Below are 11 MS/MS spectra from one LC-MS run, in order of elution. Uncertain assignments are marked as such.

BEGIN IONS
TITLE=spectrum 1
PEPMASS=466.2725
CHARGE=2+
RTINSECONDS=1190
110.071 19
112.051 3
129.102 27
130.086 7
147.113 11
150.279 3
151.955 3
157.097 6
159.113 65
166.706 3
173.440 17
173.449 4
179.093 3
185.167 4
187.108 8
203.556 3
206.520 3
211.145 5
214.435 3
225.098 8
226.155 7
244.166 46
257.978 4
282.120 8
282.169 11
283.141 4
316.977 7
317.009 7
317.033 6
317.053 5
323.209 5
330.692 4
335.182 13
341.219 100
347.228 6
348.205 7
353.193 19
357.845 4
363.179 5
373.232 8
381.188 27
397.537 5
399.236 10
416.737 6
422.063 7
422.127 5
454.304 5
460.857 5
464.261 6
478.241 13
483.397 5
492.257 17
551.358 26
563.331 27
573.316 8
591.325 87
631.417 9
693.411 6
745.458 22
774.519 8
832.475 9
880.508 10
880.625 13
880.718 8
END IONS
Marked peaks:
- 147.113: y_1
- 244.166: y_2
- 341.219: y_3
- 454.304: y_4
- 551.358: y_5
- 832.475: y_8
- 416.737: y_8++
- 157.097: b_2
- 381.188: b_4
- 478.241: b_5
- 591.325: b_6
- 130.086: y_1-NH3
- 226.155: y_2-H2O
- 323.209: y_3-H2O
- 363.179: b_4-H2O
- 573.316: b_6-H2O
- 129.102: a_2
- 353.193: a_4
- 563.331: a_6
- 211.145: int. PL
- 225.098: int. SH
- 282.120: int. GSH
- 348.205: int. HPL
- 110.071: imm(H)
Candidate: VGSHPLPPK
Chance of being right: 98%
Chemical formula: C43H70N12O11
Residues whose order the peaks leave open: S3-H4

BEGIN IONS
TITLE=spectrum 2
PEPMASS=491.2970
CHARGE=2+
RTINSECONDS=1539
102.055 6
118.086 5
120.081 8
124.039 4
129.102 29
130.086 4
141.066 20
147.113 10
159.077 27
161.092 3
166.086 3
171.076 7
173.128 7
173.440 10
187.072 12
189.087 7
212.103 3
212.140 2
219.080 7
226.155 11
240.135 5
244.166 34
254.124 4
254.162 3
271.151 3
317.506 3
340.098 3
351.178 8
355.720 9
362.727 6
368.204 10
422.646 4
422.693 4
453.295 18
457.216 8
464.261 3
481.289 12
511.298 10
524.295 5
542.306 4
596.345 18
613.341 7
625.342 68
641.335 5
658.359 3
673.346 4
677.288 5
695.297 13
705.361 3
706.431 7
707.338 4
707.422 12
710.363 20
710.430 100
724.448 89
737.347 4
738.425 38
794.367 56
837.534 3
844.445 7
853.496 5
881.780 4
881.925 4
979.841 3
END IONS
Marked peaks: no ion series assigned
Candidate: no reliable match

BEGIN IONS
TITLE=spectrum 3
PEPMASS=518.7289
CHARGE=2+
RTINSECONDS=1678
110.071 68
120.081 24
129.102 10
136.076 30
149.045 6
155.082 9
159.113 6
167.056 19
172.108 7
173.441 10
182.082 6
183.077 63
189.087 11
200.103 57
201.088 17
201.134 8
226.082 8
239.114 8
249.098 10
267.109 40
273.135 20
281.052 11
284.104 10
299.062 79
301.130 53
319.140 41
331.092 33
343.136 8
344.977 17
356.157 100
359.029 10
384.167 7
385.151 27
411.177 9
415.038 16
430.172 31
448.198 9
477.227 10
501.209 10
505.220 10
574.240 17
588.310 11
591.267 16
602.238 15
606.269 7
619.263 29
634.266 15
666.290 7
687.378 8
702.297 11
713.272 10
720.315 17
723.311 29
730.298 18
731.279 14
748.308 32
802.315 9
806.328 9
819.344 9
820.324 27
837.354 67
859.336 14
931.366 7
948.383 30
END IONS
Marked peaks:
- 356.157: y_3
- 666.290: y_5
- 723.311: y_6
- 837.354: y_7
- 200.103: b_2
- 201.088: y_2-H2O
- 819.344: y_7-H2O
- 820.324: y_7-NH3
- 948.383: y_8-NH3
- 183.077: b_2-NH3
- 501.209: b_5-NH3
- 172.108: a_2
- 239.114: int. HE-CO
- 249.098: int. HE-H2O
- 267.109: int. HE
- 273.135: int. YH-CO
- 301.130: int. YH
- 319.140: int. NGF
- 430.172: int. YHE
- 448.198: int. FYH
- 505.220: int. GFYH
- 110.071: imm(H)
- 120.081: imm(F)
- 136.076: imm(Y)
Candidate: AQNGFYHEA
Chance of being right: 95%
Chemical formula: C46H61N13O15
Residues whose order the peaks leave open: A1-Q2, F5-Y6, H7-A9

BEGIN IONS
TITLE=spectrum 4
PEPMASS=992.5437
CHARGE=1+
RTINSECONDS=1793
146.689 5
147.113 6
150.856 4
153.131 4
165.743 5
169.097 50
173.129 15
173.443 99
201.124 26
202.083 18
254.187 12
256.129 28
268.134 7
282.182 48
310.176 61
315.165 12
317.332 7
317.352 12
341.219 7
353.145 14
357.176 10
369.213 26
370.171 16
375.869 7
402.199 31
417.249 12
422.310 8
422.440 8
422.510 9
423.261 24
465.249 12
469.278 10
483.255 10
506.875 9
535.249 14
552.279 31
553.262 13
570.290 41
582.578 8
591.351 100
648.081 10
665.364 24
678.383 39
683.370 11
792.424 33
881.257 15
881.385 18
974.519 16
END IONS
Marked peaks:
- 147.113: y_1
- 310.176: y_2
- 423.261: y_3
- 591.351: y_5
- 678.383: y_6
- 792.424: y_7
- 201.124: b_2
- 315.165: b_3
- 402.199: b_4
- 570.290: b_6
- 683.370: b_7
- 552.279: b_6-H2O
- 553.262: b_6-NH3
- 665.364: b_7-H2O
- 173.129: a_2
- 169.097: int. PA
- 202.083: int. NS
- 256.129: int. SPA
- 282.182: int. PAI
- 369.213: int. SPAI
- 370.171: int. NSPA
Candidate: TVNSPAIYK
Chance of being right: 99%
Chemical formula: C45H73N11O14
Residues whose order the peaks leave open: T1-V2, P5-A6

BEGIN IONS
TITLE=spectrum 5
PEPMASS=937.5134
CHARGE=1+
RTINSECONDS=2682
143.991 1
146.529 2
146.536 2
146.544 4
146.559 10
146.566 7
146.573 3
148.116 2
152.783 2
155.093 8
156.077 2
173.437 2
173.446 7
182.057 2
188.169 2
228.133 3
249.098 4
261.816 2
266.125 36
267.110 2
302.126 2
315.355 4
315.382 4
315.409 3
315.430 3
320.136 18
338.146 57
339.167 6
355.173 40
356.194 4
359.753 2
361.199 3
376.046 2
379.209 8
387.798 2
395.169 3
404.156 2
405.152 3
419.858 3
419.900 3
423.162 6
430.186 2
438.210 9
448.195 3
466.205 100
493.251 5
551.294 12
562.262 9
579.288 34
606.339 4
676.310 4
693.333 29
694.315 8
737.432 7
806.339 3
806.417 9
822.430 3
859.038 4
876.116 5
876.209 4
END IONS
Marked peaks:
- 737.432: y_6
- 338.146: b_3
- 466.205: b_4
- 579.288: b_5
- 693.333: b_6
- 806.417: b_7
- 448.195: b_4-H2O
- 562.262: b_5-NH3
- 676.310: b_6-NH3
- 438.210: a_4
- 551.294: a_5
- 228.133: int. IN
- 249.098: int. EH-H2O
- 266.125: int. HQ
- 267.110: int. EH
- 356.194: int. QIN
- 379.209: int. HQI
- 395.169: int. EHQ
- 493.251: int. HQIN
Candidate: AEHQINLI
Chance of being right: 95%
Chemical formula: C41H68N12O13
Residues whose order the peaks leave open: A1-E2

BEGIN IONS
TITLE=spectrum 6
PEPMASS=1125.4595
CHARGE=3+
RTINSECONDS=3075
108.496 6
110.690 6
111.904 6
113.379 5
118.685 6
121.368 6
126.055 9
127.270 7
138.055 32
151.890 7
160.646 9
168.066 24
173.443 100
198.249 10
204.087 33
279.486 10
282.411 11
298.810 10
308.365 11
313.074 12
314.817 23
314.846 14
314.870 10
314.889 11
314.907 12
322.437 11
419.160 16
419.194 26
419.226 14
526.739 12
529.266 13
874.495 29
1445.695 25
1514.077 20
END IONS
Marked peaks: no ion series assigned
Candidate: none found

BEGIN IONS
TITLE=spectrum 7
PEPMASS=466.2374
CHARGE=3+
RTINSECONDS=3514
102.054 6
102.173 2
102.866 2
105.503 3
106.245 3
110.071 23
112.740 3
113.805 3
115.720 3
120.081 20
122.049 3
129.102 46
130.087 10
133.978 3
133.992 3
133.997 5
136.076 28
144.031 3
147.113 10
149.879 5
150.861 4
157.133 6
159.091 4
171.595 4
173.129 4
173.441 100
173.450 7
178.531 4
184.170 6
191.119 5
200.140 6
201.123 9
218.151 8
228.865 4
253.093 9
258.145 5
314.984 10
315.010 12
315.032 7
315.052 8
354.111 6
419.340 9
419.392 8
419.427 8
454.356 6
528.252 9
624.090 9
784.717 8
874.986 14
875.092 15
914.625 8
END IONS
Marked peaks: no ion series assigned
Candidate: unknown

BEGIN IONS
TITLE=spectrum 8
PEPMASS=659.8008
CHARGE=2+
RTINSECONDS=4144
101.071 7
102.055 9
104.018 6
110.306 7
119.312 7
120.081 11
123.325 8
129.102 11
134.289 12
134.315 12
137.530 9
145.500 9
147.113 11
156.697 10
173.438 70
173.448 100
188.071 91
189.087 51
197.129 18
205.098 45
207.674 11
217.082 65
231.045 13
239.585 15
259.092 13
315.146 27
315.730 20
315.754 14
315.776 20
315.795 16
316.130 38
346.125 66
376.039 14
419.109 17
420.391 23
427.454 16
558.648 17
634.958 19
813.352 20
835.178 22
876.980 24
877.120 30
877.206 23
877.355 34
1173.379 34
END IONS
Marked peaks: no ion series assigned
Candidate: none found

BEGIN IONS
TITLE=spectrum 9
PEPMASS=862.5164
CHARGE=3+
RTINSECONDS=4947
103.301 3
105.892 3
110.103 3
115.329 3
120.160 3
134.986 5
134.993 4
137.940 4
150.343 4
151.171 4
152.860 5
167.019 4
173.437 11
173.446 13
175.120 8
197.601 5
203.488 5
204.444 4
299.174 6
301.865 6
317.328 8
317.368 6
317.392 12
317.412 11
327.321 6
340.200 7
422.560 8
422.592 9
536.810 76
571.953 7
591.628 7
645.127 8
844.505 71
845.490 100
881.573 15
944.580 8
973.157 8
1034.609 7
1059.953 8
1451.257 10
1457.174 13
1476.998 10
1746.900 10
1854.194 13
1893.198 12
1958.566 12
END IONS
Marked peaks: no ion series assigned
Candidate: unknown

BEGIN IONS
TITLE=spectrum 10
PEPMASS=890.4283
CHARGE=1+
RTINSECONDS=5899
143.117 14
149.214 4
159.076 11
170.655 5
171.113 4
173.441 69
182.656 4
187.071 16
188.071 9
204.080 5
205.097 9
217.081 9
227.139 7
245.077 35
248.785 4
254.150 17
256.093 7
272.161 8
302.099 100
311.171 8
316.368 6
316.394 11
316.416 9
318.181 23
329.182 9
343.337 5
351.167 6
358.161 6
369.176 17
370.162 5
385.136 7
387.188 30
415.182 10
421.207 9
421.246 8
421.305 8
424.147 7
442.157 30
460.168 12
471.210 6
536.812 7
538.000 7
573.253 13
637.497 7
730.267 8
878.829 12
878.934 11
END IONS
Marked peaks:
- 205.097: y_1
- 318.181: y_2
- 245.077: b_2
- 302.099: b_3
- 415.182: b_4
- 573.253: b_6
- 217.081: a_2
- 387.188: a_4
- 254.150: int. ISA-H2O
- 272.161: int. ISA
- 329.182: int. GISA
Candidate: DEGISALW
Chance of being right: 90%
Alternative assignments: GEISADLW [5%]
The evidence is split between these peptides.
Chemical formula: C40H59N9O14
Residues whose order the peaks leave open: D1-E2, S5-A6

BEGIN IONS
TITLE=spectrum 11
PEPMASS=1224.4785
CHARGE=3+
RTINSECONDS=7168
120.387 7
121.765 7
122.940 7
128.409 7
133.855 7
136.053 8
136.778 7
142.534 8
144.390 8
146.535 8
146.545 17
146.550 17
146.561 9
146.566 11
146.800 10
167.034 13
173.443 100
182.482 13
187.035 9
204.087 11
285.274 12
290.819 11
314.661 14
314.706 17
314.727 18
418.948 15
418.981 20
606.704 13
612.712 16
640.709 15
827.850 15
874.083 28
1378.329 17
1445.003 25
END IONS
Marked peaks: no ion series assigned
Candidate: not identified

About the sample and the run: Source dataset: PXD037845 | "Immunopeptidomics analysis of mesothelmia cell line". Sample source (organism): Homo sapiens. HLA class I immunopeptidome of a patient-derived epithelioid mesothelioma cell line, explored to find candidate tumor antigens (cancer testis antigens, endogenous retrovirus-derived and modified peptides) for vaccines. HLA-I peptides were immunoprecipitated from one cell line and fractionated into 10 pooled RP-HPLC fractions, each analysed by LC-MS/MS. No protease was added before measurement. The experiment used Orbitrap Fusion as its mass spectrometer.